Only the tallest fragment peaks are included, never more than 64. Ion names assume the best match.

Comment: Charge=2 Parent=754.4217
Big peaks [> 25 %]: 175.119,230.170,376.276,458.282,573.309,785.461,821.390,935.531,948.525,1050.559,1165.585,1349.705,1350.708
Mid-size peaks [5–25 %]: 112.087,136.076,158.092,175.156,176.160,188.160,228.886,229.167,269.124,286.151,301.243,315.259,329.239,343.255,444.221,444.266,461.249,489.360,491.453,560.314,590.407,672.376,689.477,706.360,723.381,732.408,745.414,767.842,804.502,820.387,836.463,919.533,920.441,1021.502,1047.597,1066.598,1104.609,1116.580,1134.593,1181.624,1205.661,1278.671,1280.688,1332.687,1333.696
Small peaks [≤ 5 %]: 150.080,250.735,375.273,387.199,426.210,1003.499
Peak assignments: 112.087 imm(R-17), 136.076 imm(Y), 158.092 y1-17, 175.119 y1, 230.170 whole tag, 286.151 y2-17, 315.259 a1, 343.255 b1, 387.199 y3-17, 444.221 y4-17, 458.282 b2, 461.249 y4, 560.314 y5, 573.309 b3, 672.376 b4, 723.381 y6, 745.414 parent-18(2+), 785.461 b5, 836.463 y7, 935.531 y8, 948.525 b6, 1047.597 b7, 1050.559 y9, 1104.609 b8, 1165.585 y10, 1205.661 b9
Likeliest peptide: [TMT6plex]-LDDVLYVGTQR
Match probability: 99%
Molecular formula: C64[13C]4H111N16[15N]O21; Theoretical neutral mass: 1506.8245 Da; Explained intensity: 54%; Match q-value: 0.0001

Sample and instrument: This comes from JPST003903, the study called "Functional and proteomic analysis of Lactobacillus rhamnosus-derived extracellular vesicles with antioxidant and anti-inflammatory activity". Source species: Lacticaseibacillus rhamnosus. Experimental condition: strain: BS-Pro-8 (KCTC 15876BP); material: bacterial vesicles (extracellular vesicles and cell-derived vesicles, pooled); method: TMT 6-plex, nano-LC C18, Orbitrap Exploris 480; tmt channels: extracellular vesicles and cell-derived vesicles. Digestion enzyme: trypsin. Which fragmentation method? HCD.